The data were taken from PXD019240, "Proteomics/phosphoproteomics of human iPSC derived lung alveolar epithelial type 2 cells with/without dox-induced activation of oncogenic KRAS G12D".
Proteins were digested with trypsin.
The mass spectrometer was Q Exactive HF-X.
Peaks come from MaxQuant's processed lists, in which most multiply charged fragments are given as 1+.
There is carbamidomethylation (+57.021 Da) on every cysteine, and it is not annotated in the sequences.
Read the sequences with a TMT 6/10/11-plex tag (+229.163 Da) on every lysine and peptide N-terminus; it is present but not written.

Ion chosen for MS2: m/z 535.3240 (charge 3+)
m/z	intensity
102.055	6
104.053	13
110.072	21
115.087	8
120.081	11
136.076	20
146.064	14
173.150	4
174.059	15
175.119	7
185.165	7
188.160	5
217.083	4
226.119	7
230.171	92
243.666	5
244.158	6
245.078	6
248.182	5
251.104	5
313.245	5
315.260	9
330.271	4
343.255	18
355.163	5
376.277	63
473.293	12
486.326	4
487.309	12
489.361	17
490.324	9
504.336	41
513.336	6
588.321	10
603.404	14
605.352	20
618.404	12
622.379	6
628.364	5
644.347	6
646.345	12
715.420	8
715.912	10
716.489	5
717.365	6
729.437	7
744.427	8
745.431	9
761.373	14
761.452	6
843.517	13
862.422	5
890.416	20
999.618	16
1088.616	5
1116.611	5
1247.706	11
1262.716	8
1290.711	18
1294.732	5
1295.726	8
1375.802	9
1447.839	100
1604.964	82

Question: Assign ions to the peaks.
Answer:
376.277 → y1
489.361 → y2
618.404 → y3
843.517 → y5
999.618 → y6
343.255 → b1
490.324 → b2
605.352 → b3
761.452 → b4
729.437 → y4-NH3
744.427 → b4-NH3
315.260 → a1
355.163 → internal PQE
102.055 → immonium E
120.081 → immonium F
230.171 → whole tag

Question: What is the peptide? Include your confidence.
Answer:
1. LFDRPQELK 0.99

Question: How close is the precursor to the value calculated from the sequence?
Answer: With a calculated m/z of 535.3239, the error comes to +0.2 ppm.

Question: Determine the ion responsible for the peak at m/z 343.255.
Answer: Assignment for m/z 343.255: b1, i.e. the first residue (L), charge 1+.